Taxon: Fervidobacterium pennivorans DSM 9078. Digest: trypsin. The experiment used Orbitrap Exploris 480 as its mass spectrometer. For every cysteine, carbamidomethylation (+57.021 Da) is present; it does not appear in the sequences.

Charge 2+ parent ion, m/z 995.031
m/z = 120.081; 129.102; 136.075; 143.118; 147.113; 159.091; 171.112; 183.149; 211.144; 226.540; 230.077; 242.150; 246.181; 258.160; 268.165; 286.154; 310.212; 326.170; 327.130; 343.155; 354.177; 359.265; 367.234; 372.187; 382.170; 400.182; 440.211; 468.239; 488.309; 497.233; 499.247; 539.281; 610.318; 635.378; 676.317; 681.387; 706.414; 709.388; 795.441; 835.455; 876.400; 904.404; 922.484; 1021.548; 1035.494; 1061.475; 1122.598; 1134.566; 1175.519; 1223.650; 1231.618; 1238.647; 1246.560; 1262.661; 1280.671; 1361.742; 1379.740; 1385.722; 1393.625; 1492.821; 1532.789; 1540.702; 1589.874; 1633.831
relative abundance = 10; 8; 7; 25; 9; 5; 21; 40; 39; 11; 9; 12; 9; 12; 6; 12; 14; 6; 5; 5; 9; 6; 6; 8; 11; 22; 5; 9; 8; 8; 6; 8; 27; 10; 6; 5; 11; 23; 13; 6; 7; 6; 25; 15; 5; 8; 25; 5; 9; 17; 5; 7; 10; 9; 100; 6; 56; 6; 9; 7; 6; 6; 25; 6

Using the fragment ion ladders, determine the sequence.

Neutral mass 1988.047 Da (precursor m/z 995.031, 2+).

y ions in order from the C-terminus, measured from water plus a proton (19.018):
y1 147.113: +128.095 = K
y2 246.181: +99.068 = V
y3 359.265: +113.084 = L/I
y4 488.309: +129.044 = E
y5 635.378: +147.069 = F
y6 706.414: +71.036 = A
y7 835.455: +129.041 = E
y8 922.484: +87.029 = S
y9 1021.548: +99.064 = V
y10 1122.598: +101.050 = T
y11 1223.650: +101.052 = T
y12 1280.671: +57.021 = G
y13 1379.740: +99.069 = V
y14 1492.821: +113.081 = L/I
y15 1589.874: +97.053 = P
The whole peptide (MH+) lies 399.18 above the last y ion, matching a gap of unknown composition

b-ion ladder, read starting at the N-terminus, from a single proton (1.007):
b2 171.112: +170.105 = possibly A + V, or G + L/I (order not shown)
b(n) 400.182: +229.070 = possibly D + N (order not shown)
b(n) 497.233: +97.051 = P
b(n) 610.318: +113.085 = L/I
b(n) 709.388: +99.070 = V

So far the sequence reads [170.105 Da][229.070 Da]PLVGTTVSEAFELVK, with masses in place of the unread parts. Any L could be I.

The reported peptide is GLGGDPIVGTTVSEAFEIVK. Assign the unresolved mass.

GL weighs 170.106, for the gap of 170.105.
GGD weighs 229.070, for the gap of 229.070.
Total: 1988.047 Da calculated, 1988.047 Da from the precursor.

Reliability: 99%
Marked peaks:
147.113 y1
246.181 y2
359.265 y3
488.309 y4
635.378 y5
706.414 y6
835.455 y7
922.484 y8
1021.548 y9
1122.598 y10
1223.650 y11
1280.671 y12
1379.740 y13
1492.821 y14
1589.874 y15
795.441 y15++
171.112 b2
400.182 b5
497.233 b6
610.318 b7
709.388 b8
129.102 y1-H2O
1262.661 y12-H2O
382.170 b5-H2O
143.118 a2
372.187 a5
681.387 a8
183.149 int. PI-CO
211.144 int. PI
230.077 int. GGD
310.212 int. PIV
326.170 int. DPI
327.130 int. GGDP
367.234 int. PIVG
120.081 F immonium